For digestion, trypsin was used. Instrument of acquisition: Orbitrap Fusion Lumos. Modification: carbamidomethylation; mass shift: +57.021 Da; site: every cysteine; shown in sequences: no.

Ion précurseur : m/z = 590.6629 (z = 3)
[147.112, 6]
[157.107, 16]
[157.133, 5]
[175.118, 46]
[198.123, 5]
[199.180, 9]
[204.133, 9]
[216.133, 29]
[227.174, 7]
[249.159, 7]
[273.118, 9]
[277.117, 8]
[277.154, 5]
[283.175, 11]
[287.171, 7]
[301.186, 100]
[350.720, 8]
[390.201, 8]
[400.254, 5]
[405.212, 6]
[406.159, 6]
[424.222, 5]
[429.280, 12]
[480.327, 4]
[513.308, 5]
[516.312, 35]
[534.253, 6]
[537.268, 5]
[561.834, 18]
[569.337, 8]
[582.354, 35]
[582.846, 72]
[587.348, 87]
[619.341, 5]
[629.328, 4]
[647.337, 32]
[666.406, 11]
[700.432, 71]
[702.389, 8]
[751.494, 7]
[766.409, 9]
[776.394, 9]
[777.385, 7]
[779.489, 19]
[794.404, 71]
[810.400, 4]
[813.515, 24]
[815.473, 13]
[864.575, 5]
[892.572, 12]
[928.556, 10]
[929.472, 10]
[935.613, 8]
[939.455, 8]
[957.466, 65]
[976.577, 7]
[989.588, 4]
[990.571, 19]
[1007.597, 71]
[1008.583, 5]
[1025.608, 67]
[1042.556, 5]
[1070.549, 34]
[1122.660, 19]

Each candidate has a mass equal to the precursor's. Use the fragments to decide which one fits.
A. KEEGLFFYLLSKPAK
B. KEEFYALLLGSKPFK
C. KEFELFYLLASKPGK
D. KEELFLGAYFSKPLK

Candidate C, KEFELFYLLASKPGK.

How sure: firm
Ion assignments: y3 (301.186), y6 (587.348), b6 (794.404), y7 (700.432), b7 (957.466), y5 (516.312), b8 (1070.549), b5 (647.337), int SK (216.133), y8 (813.515), y4 (429.280), y3-H2O (283.175), a7 (929.472), int LL-CO (199.180), a6 (766.409), y2 (204.133), b6-H2O (776.394), int FEL (390.201), y7++ (350.720), y6-H2O (569.337), int EF (277.117), b7-H2O (939.455), int YL-CO (249.159), y9 (976.577), b6-NH3 (777.385), int LL (227.174), int ASK (287.171), b4 (534.253), y1 (147.112), b3 (405.212), int EFE (406.159), int SK-H2O (198.123), int FELF (537.268), int YL (277.154), int LFY (424.222), a5 (619.341), int LASK (400.254), a8 (1042.556), b5-H2O (629.328)